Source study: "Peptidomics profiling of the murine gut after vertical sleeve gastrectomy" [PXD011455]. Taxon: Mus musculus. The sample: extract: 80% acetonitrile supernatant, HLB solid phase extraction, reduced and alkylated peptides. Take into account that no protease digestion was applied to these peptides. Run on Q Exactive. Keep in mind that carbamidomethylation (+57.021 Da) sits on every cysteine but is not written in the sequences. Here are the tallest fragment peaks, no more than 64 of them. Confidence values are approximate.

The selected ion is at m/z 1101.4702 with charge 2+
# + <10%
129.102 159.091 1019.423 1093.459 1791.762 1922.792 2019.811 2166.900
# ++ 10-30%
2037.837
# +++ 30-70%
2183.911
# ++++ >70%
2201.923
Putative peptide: QRPRMEEEEEAYGWMDF-(-0.98) (tentative)
Explained peaks: 1791.762 b14, 1922.792 b15, 2037.837 b16, 1019.423 b16++, 2019.811 b16-H2O, 159.091 immonium W